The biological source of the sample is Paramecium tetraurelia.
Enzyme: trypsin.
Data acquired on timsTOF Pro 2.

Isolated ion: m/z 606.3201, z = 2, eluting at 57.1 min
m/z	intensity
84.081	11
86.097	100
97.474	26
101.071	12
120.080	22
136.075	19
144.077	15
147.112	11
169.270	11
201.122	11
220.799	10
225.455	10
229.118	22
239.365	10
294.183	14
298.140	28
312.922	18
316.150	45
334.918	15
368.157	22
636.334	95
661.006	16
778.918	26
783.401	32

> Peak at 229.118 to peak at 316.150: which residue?
The peaks are 87.032 apart, matching serine (S) with residue mass 87.032.

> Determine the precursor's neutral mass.
Take the m/z, subtract 1.00728, multiply what remains by 2, and you get 1210.626 Da.

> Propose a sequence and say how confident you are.
LDSLFPGYATK
Reliability: 0.99

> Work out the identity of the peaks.
84.08 [immonium K-NH3], 86.10 [immonium L/I], 120.08 [immonium F], 136.08 [immonium Y], 147.11 [y1], 201.12 [a2], 229.12 [b2], 298.14 [b3-H2O], 316.15 [b3], 636.33 [y6], 783.40 [y7]

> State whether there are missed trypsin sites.
The peptide contains none.

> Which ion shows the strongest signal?
The annotation at m/z 86.097 is immonium L/I, which stands for the immonium ion of leucine or isoleucine.

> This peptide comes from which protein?
Fungal lipase-type domain-containing protein (GSPATT00021619001, A0DZI5), residues 130 to 140.